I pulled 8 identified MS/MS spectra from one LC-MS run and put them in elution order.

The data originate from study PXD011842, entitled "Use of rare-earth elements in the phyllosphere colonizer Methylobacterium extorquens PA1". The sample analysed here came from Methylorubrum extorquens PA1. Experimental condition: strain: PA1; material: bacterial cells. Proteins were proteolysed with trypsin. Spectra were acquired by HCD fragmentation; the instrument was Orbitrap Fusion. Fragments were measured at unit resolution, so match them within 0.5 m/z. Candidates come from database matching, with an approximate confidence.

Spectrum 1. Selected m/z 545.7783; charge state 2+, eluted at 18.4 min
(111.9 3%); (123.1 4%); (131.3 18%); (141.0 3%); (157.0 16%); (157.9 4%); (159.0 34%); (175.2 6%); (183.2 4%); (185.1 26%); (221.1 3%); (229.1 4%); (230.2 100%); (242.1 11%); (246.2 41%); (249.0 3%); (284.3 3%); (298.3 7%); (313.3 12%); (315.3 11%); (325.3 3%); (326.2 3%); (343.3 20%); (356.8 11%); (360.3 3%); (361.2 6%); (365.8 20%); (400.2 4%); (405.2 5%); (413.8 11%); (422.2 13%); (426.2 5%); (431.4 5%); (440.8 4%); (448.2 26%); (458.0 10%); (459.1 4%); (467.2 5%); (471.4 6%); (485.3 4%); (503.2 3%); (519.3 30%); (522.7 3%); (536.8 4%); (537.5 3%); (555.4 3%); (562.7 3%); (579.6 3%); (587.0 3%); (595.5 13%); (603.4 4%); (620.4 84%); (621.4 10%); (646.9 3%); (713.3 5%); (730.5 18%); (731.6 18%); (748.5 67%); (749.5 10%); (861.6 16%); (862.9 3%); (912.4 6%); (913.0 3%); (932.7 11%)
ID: SAALQTASDAR, 0.99
Fragment assignments:
(111.9 3%) [unknown]; (123.1 4%) [unknown]; (131.3 18%) [a2]; (141.0 3%) [b2-H2O]; (157.0 16%) [unknown]; (157.9 4%) [unknown]; (159.0 34%) [b2]; (175.2 6%) [y1]; (183.2 4%) [unknown]; (185.1 26%) [unknown]; (221.1 3%) [unknown]; (229.1 4%) [y2-NH3]; (230.2 100%) [b3]; (242.1 11%) [unknown]; (246.2 41%) [y2]; (249.0 3%) [unknown]; (284.3 3%) [unknown]; (298.3 7%) [unknown]; (313.3 12%) [unknown]; (315.3 11%) [a4]; (325.3 3%) [b4-H2O]; (326.2 3%) [unknown]; (343.3 20%) [b4]; (356.8 11%) [unknown]; (360.3 3%) [unknown]; (361.2 6%) [y3]; (365.8 20%) [unknown]; (400.2 4%) [unknown]; (405.2 5%) [unknown]; (413.8 11%) [unknown]; (422.2 13%) [unknown]; (426.2 5%) [unknown]; (431.4 5%) [unknown]; (440.8 4%) [unknown]; (448.2 26%) [y4]; (458.0 10%) [y9-H2O^2+]; (459.1 4%) [unknown]; (467.2 5%) [unknown]; (471.4 6%) [b5]; (485.3 4%) [unknown]; (503.2 3%) [unknown]; (519.3 30%) [y5]; (522.7 3%) [unknown]; (536.8 4%) [unknown]; (537.5 3%) [unknown]; (555.4 3%) [b6-NH3]; (562.7 3%) [unknown]; (579.6 3%) [unknown]; (587.0 3%) [unknown]; (595.5 13%) [unknown]; (603.4 4%) [y6-NH3]; (620.4 84%) [y6]; (621.4 10%) [y6 13C]; (646.9 3%) [unknown]; (713.3 5%) [b8-NH3]; (730.5 18%) [b8]; (731.6 18%) [unknown]; (748.5 67%) [y7]; (749.5 10%) [y7 13C]; (861.6 16%) [y8]; (862.9 3%) [unknown]; (912.4 6%) [unknown]; (913.0 3%) [unknown]; (932.7 11%) [y9]

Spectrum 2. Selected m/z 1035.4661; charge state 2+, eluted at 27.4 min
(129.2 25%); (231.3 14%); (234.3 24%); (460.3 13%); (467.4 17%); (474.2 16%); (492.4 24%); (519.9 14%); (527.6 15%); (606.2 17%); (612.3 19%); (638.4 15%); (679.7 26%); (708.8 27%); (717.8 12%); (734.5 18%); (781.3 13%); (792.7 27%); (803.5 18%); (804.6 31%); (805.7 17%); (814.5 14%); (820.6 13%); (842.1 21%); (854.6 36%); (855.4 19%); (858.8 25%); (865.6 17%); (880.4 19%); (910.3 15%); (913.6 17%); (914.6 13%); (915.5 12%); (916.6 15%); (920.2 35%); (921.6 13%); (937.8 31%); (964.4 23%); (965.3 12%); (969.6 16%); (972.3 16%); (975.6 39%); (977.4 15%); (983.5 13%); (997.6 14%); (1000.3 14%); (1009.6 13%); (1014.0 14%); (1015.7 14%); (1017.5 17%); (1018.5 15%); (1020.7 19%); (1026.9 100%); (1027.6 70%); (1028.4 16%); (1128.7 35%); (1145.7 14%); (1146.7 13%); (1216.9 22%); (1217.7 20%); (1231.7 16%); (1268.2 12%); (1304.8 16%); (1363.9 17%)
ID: SGSMNETFAGRQPSGAEESK, 0.90
Fragment assignments:
(129.2 25%) [y1-H2O]; (231.3 14%) [unknown]; (234.3 24%) [y2]; (460.3 13%) [b5-NH3]; (467.4 17%) [unknown]; (474.2 16%) [unknown]; (492.4 24%) [y4]; (519.9 14%) [unknown]; (527.6 15%) [unknown]; (606.2 17%) [unknown]; (612.3 19%) [unknown]; (638.4 15%) [unknown]; (679.7 26%) [unknown]; (708.8 27%) [unknown]; (717.8 12%) [unknown]; (734.5 18%) [unknown]; (781.3 13%) [unknown]; (792.7 27%) [unknown]; (803.5 18%) [unknown]; (804.6 31%) [y8]; (805.7 17%) [y8 13C]; (814.5 14%) [unknown]; (820.6 13%) [unknown]; (842.1 21%) [unknown]; (854.6 36%) [b8 or y16^2+]; (855.4 19%) [unknown]; (858.8 25%) [unknown]; (865.6 17%) [unknown]; (880.4 19%) [unknown]; (910.3 15%) [unknown]; (913.6 17%) [unknown]; (914.6 13%) [unknown]; (915.5 12%) [unknown]; (916.6 15%) [unknown]; (920.2 35%) [y17^2+]; (921.6 13%) [unknown]; (937.8 31%) [unknown]; (964.4 23%) [unknown]; (965.3 12%) [unknown]; (969.6 16%) [unknown]; (972.3 16%) [unknown]; (975.6 39%) [unknown]; (977.4 15%) [unknown]; (983.5 13%) [unknown]; (997.6 14%) [unknown]; (1000.3 14%) [unknown]; (1009.6 13%) [unknown]; (1014.0 14%) [unknown]; (1015.7 14%) [unknown]; (1017.5 17%) [unknown]; (1018.5 15%) [unknown]; (1020.7 19%) [unknown]; (1026.9 100%) [parent-H2O^2+]; (1027.6 70%) [unknown]; (1028.4 16%) [unknown]; (1128.7 35%) [unknown]; (1145.7 14%) [y11]; (1146.7 13%) [unknown]; (1216.9 22%) [y12]; (1217.7 20%) [y12 13C]; (1231.7 16%) [unknown]; (1268.2 12%) [unknown]; (1304.8 16%) [unknown]; (1363.9 17%) [y13]

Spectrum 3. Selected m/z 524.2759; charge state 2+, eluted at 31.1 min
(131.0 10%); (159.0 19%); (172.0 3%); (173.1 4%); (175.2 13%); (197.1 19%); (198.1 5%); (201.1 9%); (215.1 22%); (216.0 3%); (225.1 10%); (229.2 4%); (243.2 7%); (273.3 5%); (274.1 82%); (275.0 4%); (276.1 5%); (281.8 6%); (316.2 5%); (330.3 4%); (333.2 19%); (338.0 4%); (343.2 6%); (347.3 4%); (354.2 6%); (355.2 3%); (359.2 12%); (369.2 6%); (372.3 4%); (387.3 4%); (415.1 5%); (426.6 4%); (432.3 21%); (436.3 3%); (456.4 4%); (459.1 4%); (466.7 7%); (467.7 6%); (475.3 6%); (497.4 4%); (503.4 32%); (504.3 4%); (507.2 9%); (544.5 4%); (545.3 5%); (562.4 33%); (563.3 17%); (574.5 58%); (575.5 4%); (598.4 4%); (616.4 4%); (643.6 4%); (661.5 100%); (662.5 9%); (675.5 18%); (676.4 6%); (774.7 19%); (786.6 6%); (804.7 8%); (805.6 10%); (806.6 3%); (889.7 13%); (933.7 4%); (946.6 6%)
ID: TGDLSAAVGTR, 0.99
Fragment assignments:
(131.0 10%) [a2]; (159.0 19%) [b2]; (172.0 3%) [unknown]; (173.1 4%) [unknown]; (175.2 13%) [y1]; (197.1 19%) [unknown]; (198.1 5%) [unknown]; (201.1 9%) [unknown]; (215.1 22%) [unknown]; (216.0 3%) [unknown]; (225.1 10%) [unknown]; (229.2 4%) [unknown]; (243.2 7%) [unknown]; (273.3 5%) [unknown]; (274.1 82%) [b3]; (275.0 4%) [unknown]; (276.1 5%) [y2]; (281.8 6%) [unknown]; (316.2 5%) [y3-NH3]; (330.3 4%) [unknown]; (333.2 19%) [y3]; (338.0 4%) [unknown]; (343.2 6%) [unknown]; (347.3 4%) [unknown]; (354.2 6%) [unknown]; (355.2 3%) [unknown]; (359.2 12%) [a4]; (369.2 6%) [b4-H2O]; (372.3 4%) [unknown]; (387.3 4%) [b4]; (415.1 5%) [unknown]; (426.6 4%) [unknown]; (432.3 21%) [y4]; (436.3 3%) [unknown]; (456.4 4%) [b5-H2O]; (459.1 4%) [unknown]; (466.7 7%) [unknown]; (467.7 6%) [unknown]; (475.3 6%) [unknown]; (497.4 4%) [unknown]; (503.4 32%) [y5]; (504.3 4%) [y5 13C]; (507.2 9%) [unknown]; (544.5 4%) [unknown]; (545.3 5%) [b6]; (562.4 33%) [unknown]; (563.3 17%) [unknown]; (574.5 58%) [y6]; (575.5 4%) [y6 13C]; (598.4 4%) [b7-H2O]; (616.4 4%) [b7]; (643.6 4%) [unknown]; (661.5 100%) [y7]; (662.5 9%) [y7 13C]; (675.5 18%) [unknown]; (676.4 6%) [unknown]; (774.7 19%) [y8]; (786.6 6%) [unknown]; (804.7 8%) [unknown]; (805.6 10%) [unknown]; (806.6 3%) [unknown]; (889.7 13%) [y9]; (933.7 4%) [unknown]; (946.6 6%) [y10]

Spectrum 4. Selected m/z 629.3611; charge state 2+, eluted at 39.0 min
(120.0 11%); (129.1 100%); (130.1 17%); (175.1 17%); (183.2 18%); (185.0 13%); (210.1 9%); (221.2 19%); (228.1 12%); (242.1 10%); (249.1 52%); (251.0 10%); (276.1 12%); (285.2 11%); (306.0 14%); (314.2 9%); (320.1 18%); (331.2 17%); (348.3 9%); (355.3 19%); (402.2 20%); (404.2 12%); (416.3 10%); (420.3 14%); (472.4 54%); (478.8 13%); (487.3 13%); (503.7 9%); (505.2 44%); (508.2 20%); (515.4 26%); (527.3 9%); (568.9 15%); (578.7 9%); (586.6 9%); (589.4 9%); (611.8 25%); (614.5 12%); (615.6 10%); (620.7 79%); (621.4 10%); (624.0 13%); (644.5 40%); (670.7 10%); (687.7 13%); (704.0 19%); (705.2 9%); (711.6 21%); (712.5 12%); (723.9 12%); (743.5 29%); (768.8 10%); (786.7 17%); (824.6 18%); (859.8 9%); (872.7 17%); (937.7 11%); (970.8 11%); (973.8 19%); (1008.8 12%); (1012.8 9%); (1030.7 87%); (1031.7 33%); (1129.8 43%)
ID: KVGTEVGDAILR, 0.99
Fragment assignments:
(120.0 11%) [unknown]; (129.1 100%) [unknown]; (130.1 17%) [unknown]; (175.1 17%) [y1]; (183.2 18%) [unknown]; (185.0 13%) [unknown]; (210.1 9%) [unknown]; (221.2 19%) [unknown]; (228.1 12%) [b2]; (242.1 10%) [unknown]; (249.1 52%) [unknown]; (251.0 10%) [unknown]; (276.1 12%) [unknown]; (285.2 11%) [b3]; (306.0 14%) [unknown]; (314.2 9%) [unknown]; (320.1 18%) [unknown]; (331.2 17%) [unknown]; (348.3 9%) [unknown]; (355.3 19%) [unknown]; (402.2 20%) [unknown]; (404.2 12%) [unknown]; (416.3 10%) [unknown]; (420.3 14%) [unknown]; (472.4 54%) [y4]; (478.8 13%) [unknown]; (487.3 13%) [a5 or y9^2+]; (503.7 9%) [unknown]; (505.2 44%) [unknown]; (508.2 20%) [unknown]; (515.4 26%) [b5]; (527.3 9%) [unknown]; (568.9 15%) [unknown]; (578.7 9%) [unknown]; (586.6 9%) [unknown]; (589.4 9%) [unknown]; (611.8 25%) [unknown]; (614.5 12%) [b6]; (615.6 10%) [unknown]; (620.7 79%) [parent-H2O^2+]; (621.4 10%) [unknown]; (624.0 13%) [unknown]; (644.5 40%) [y6]; (670.7 10%) [unknown]; (687.7 13%) [unknown]; (704.0 19%) [unknown]; (705.2 9%) [unknown]; (711.6 21%) [unknown]; (712.5 12%) [unknown]; (723.9 12%) [unknown]; (743.5 29%) [y7]; (768.8 10%) [unknown]; (786.7 17%) [b8]; (824.6 18%) [unknown]; (859.8 9%) [unknown]; (872.7 17%) [y8]; (937.7 11%) [unknown]; (970.8 11%) [b10]; (973.8 19%) [y9]; (1008.8 12%) [unknown]; (1012.8 9%) [unknown]; (1030.7 87%) [y10]; (1031.7 33%) [y10 13C]; (1129.8 43%) [y11]

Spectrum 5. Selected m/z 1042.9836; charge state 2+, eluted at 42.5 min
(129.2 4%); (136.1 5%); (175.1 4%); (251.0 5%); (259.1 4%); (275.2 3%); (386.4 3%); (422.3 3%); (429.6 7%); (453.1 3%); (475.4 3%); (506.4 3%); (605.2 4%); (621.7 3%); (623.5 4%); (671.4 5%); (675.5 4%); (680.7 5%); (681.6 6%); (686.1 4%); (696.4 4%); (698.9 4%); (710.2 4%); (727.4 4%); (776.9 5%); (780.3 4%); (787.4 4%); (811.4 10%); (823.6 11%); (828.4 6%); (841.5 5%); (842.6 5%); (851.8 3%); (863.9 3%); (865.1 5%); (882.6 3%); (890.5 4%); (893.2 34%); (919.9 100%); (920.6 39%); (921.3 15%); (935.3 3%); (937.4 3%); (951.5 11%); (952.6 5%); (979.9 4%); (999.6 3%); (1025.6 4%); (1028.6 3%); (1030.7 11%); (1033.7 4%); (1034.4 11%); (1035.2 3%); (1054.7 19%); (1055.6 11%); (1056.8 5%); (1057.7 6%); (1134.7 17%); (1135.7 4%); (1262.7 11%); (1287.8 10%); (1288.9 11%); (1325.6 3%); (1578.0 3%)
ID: KGDYRESDVPDAEDLYGR, 0.90
Fragment assignments:
(129.2 4%) [unknown]; (136.1 5%) [immonium Y]; (175.1 4%) [y1]; (251.0 5%) [unknown]; (259.1 4%) [unknown]; (275.2 3%) [unknown]; (386.4 3%) [unknown]; (422.3 3%) [unknown]; (429.6 7%) [unknown]; (453.1 3%) [unknown]; (475.4 3%) [unknown]; (506.4 3%) [unknown]; (605.2 4%) [unknown]; (621.7 3%) [unknown]; (623.5 4%) [y5]; (671.4 5%) [unknown]; (675.5 4%) [unknown]; (680.7 5%) [unknown]; (681.6 6%) [unknown]; (686.1 4%) [unknown]; (696.4 4%) [unknown]; (698.9 4%) [unknown]; (710.2 4%) [unknown]; (727.4 4%) [unknown]; (776.9 5%) [unknown]; (780.3 4%) [unknown]; (787.4 4%) [unknown]; (811.4 10%) [y14^2+]; (823.6 11%) [y7]; (828.4 6%) [unknown]; (841.5 5%) [unknown]; (842.6 5%) [unknown]; (851.8 3%) [unknown]; (863.9 3%) [unknown]; (865.1 5%) [unknown]; (882.6 3%) [unknown]; (890.5 4%) [unknown]; (893.2 34%) [y15^2+]; (919.9 100%) [unknown]; (920.6 39%) [y8-H2O]; (921.3 15%) [unknown]; (935.3 3%) [unknown]; (937.4 3%) [unknown]; (951.5 11%) [b8]; (952.6 5%) [b8 13C]; (979.9 4%) [unknown]; (999.6 3%) [unknown]; (1025.6 4%) [unknown]; (1028.6 3%) [unknown]; (1030.7 11%) [unknown]; (1033.7 4%) [b9-NH3]; (1034.4 11%) [unknown]; (1035.2 3%) [unknown]; (1054.7 19%) [unknown]; (1055.6 11%) [unknown]; (1056.8 5%) [unknown]; (1057.7 6%) [unknown]; (1134.7 17%) [y10]; (1135.7 4%) [y10 13C]; (1262.7 11%) [b11]; (1287.8 10%) [unknown]; (1288.9 11%) [unknown]; (1325.6 3%) [unknown]; (1578.0 3%) [unknown]

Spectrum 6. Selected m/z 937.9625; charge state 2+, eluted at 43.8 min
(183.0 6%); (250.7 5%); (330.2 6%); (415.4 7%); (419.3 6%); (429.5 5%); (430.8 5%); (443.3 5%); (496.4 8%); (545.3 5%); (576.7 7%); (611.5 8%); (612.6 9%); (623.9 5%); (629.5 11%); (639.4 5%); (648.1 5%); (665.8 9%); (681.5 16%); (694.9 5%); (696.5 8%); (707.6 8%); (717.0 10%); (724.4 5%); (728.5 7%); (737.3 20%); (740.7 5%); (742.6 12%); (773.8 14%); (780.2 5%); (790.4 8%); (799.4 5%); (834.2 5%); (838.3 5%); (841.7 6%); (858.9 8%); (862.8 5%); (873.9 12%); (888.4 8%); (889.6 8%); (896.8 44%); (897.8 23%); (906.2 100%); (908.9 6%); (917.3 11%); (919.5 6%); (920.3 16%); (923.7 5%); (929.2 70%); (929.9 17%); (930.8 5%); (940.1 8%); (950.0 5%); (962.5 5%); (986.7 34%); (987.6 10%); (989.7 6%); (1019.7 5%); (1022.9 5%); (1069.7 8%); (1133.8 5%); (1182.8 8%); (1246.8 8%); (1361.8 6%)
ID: EAELADLM[Oxidation]PVKENAGSGK, 0.99
Fragment assignments:
(183.0 6%) [unknown]; (250.7 5%) [unknown]; (330.2 6%) [unknown]; (415.4 7%) [a4]; (419.3 6%) [y5]; (429.5 5%) [unknown]; (430.8 5%) [unknown]; (443.3 5%) [b4]; (496.4 8%) [b5-H2O]; (545.3 5%) [unknown]; (576.7 7%) [unknown]; (611.5 8%) [b6-H2O]; (612.6 9%) [unknown]; (623.9 5%) [unknown]; (629.5 11%) [b6]; (639.4 5%) [unknown]; (648.1 5%) [unknown]; (665.8 9%) [unknown]; (681.5 16%) [y13^2+]; (694.9 5%) [unknown]; (696.5 8%) [unknown]; (707.6 8%) [unknown]; (717.0 10%) [y14^2+]; (724.4 5%) [b7-H2O]; (728.5 7%) [unknown]; (737.3 20%) [unknown]; (740.7 5%) [unknown]; (742.6 12%) [b7]; (773.8 14%) [y15^2+]; (780.2 5%) [unknown]; (790.4 8%) [y8]; (799.4 5%) [unknown]; (834.2 5%) [unknown]; (838.3 5%) [y16^2+]; (841.7 6%) [unknown]; (858.9 8%) [unknown]; (862.8 5%) [unknown]; (873.9 12%) [y17^2+]; (888.4 8%) [unknown]; (889.6 8%) [y9 or b8]; (896.8 44%) [unknown]; (897.8 23%) [unknown]; (906.2 100%) [unknown]; (908.9 6%) [unknown]; (917.3 11%) [unknown]; (919.5 6%) [unknown]; (920.3 16%) [unknown]; (923.7 5%) [unknown]; (929.2 70%) [parent-H2O^2+]; (929.9 17%) [parent-NH3^2+]; (930.8 5%) [unknown]; (940.1 8%) [unknown]; (950.0 5%) [unknown]; (962.5 5%) [unknown]; (986.7 34%) [y10]; (987.6 10%) [y10 13C]; (989.7 6%) [unknown]; (1019.7 5%) [unknown]; (1022.9 5%) [unknown]; (1069.7 8%) [unknown]; (1133.8 5%) [y11]; (1182.8 8%) [unknown]; (1246.8 8%) [y12]; (1361.8 6%) [y13]

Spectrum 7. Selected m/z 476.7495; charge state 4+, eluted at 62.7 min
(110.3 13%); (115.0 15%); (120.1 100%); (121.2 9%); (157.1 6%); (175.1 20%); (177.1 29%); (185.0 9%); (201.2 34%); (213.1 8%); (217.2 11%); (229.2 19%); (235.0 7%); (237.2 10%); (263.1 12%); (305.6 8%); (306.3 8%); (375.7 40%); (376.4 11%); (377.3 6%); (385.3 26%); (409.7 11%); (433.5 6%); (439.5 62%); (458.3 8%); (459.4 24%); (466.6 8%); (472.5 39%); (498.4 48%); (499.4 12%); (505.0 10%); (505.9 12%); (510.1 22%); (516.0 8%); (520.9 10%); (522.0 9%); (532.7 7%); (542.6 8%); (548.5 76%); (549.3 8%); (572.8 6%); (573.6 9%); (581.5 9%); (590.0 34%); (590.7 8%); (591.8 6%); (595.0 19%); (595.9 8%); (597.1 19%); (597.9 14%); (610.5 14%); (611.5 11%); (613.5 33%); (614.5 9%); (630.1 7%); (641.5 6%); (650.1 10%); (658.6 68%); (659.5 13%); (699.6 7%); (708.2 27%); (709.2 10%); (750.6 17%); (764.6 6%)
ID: GGFDIVHNNSLHDLPLR, 0.99
Fragment assignments:
(110.3 13%) [immonium H]; (115.0 15%) [b2]; (120.1 100%) [immonium F]; (121.2 9%) [unknown]; (157.1 6%) [y1-H2O]; (175.1 20%) [y1]; (177.1 29%) [unknown]; (185.0 9%) [unknown]; (201.2 34%) [unknown]; (213.1 8%) [unknown]; (217.2 11%) [unknown]; (229.2 19%) [unknown]; (235.0 7%) [unknown]; (237.2 10%) [unknown]; (263.1 12%) [unknown]; (305.6 8%) [unknown]; (306.3 8%) [unknown]; (375.7 40%) [y6^2+]; (376.4 11%) [unknown]; (377.3 6%) [unknown]; (385.3 26%) [y3]; (409.7 11%) [unknown]; (433.5 6%) [unknown]; (439.5 62%) [y11^3+]; (458.3 8%) [unknown]; (459.4 24%) [unknown]; (466.6 8%) [unknown]; (472.5 39%) [unknown]; (498.4 48%) [y4]; (499.4 12%) [y4 13C]; (505.0 10%) [unknown]; (505.9 12%) [unknown]; (510.1 22%) [unknown]; (516.0 8%) [unknown]; (520.9 10%) [unknown]; (522.0 9%) [unknown]; (532.7 7%) [unknown]; (542.6 8%) [unknown]; (548.5 76%) [y14^3+]; (549.3 8%) [unknown]; (572.8 6%) [unknown]; (573.6 9%) [unknown]; (581.5 9%) [unknown]; (590.0 34%) [y10^2+]; (590.7 8%) [unknown]; (591.8 6%) [unknown]; (595.0 19%) [unknown]; (595.9 8%) [unknown]; (597.1 19%) [unknown]; (597.9 14%) [unknown]; (610.5 14%) [unknown]; (611.5 11%) [unknown]; (613.5 33%) [y5]; (614.5 9%) [y5 13C]; (630.1 7%) [unknown]; (641.5 6%) [unknown]; (650.1 10%) [unknown]; (658.6 68%) [y11^2+]; (659.5 13%) [unknown]; (699.6 7%) [unknown]; (708.2 27%) [y12^2+]; (709.2 10%) [unknown]; (750.6 17%) [y6]; (764.6 6%) [y13^2+]

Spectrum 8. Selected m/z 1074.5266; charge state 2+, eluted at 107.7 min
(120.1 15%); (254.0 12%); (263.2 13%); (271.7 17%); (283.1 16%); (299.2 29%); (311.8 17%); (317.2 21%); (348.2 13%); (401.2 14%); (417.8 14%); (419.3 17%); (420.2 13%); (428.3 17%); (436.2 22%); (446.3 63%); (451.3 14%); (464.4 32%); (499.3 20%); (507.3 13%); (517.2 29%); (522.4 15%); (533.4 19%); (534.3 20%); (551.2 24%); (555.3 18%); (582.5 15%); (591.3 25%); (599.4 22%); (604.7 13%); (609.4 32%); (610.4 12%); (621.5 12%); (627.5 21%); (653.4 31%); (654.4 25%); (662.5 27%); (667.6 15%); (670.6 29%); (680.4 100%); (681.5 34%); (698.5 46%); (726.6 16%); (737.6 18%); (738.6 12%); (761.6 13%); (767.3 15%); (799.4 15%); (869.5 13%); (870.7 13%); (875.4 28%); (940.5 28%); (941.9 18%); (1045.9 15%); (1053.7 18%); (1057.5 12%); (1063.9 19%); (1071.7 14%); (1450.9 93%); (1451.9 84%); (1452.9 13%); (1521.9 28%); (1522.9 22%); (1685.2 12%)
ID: TGSAFYAPAASAIAMAESYLR, 0.99
Fragment assignments:
(120.1 15%) [immonium F]; (254.0 12%) [unknown]; (263.2 13%) [unknown]; (271.7 17%) [unknown]; (283.1 16%) [unknown]; (299.2 29%) [b4-H2O]; (311.8 17%) [unknown]; (317.2 21%) [b4]; (348.2 13%) [unknown]; (401.2 14%) [unknown]; (417.8 14%) [unknown]; (419.3 17%) [unknown]; (420.2 13%) [unknown]; (428.3 17%) [unknown]; (436.2 22%) [unknown]; (446.3 63%) [b5-H2O]; (451.3 14%) [y3]; (464.4 32%) [b5]; (499.3 20%) [unknown]; (507.3 13%) [unknown]; (517.2 29%) [unknown]; (522.4 15%) [unknown]; (533.4 19%) [unknown]; (534.3 20%) [unknown]; (551.2 24%) [unknown]; (555.3 18%) [unknown]; (582.5 15%) [unknown]; (591.3 25%) [unknown]; (599.4 22%) [a6]; (604.7 13%) [unknown]; (609.4 32%) [b6-H2O]; (610.4 12%) [b6-H2O 13C]; (621.5 12%) [unknown]; (627.5 21%) [b6]; (653.4 31%) [unknown]; (654.4 25%) [unknown]; (662.5 27%) [unknown]; (667.6 15%) [y5]; (670.6 29%) [unknown]; (680.4 100%) [b7-H2O]; (681.5 34%) [b7-H2O 13C]; (698.5 46%) [b7]; (726.6 16%) [unknown]; (737.6 18%) [unknown]; (738.6 12%) [unknown]; (761.6 13%) [y15^2+]; (767.3 15%) [unknown]; (799.4 15%) [unknown]; (869.5 13%) [y7]; (870.7 13%) [unknown]; (875.4 28%) [unknown]; (940.5 28%) [y8]; (941.9 18%) [unknown]; (1045.9 15%) [unknown]; (1053.7 18%) [y9]; (1057.5 12%) [unknown]; (1063.9 19%) [unknown]; (1071.7 14%) [unknown]; (1450.9 93%) [y14]; (1451.9 84%) [y14 13C]; (1452.9 13%) [unknown]; (1521.9 28%) [y15]; (1522.9 22%) [y15 13C]; (1685.2 12%) [unknown]